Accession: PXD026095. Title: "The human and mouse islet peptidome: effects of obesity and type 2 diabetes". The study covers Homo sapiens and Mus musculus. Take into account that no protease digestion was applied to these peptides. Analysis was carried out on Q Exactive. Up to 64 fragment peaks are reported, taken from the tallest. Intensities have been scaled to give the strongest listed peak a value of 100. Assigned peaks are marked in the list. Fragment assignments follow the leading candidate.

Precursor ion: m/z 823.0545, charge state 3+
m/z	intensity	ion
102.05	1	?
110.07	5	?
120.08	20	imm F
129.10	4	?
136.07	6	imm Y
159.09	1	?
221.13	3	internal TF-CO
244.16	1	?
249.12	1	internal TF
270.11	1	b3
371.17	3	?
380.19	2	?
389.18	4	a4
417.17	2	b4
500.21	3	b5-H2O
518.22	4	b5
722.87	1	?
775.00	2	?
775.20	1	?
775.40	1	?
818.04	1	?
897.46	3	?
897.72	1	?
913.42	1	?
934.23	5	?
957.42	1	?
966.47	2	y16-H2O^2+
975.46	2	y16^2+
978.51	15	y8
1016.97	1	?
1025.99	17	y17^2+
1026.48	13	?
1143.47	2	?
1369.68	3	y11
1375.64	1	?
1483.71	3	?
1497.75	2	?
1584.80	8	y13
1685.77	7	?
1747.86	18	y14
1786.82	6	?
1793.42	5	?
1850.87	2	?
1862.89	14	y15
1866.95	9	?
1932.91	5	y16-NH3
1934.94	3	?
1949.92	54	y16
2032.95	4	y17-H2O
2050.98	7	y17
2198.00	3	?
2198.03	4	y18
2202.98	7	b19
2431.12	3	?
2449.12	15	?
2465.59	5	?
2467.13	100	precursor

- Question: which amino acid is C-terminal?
  V = valine.

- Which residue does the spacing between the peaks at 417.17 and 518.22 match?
  The gap is 101.05, which matches threonine (T), residue mass 101.05.

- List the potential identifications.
  [Gln->pyro-Glu]-QGTFTSDYSKYLDSRRAQDFV (almost certain, 99%)

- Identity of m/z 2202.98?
  The peak at m/z 2202.98 is b19: the first 19 residues (QGTFTSDYSKYLDSRRAQD), charge 1+.

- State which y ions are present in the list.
  y8, y11, y13, y14, y15, y16, y17 and y18.

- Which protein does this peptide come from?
  Pro-glucagon (GCG, P01275, Homo sapiens), residues 55 to 75 (shared; other genes: 1).

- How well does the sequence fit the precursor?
  Theoretical m/z 823.0557; mass error -1.4 ppm.